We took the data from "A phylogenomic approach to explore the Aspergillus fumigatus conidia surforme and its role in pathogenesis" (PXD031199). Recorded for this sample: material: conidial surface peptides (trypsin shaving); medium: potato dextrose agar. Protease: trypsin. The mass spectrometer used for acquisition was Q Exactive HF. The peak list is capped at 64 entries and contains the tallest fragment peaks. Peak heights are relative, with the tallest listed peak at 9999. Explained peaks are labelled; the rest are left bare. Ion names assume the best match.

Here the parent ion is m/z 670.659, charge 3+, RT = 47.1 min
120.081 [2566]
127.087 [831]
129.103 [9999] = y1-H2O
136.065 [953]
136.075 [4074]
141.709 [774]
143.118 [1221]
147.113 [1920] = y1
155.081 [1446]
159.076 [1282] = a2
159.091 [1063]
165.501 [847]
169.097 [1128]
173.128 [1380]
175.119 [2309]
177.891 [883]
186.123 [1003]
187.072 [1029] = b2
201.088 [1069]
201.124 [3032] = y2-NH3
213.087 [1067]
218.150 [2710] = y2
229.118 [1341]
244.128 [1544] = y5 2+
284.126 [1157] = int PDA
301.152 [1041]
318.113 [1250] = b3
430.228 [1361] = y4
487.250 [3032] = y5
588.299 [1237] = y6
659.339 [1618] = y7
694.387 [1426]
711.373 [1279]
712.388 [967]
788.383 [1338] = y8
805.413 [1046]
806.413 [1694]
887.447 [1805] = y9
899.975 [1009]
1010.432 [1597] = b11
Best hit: ADMALGHEGAGIVEATGPDAK [99%]
Modified residues: none; Chemical formula: C84H136N24O31S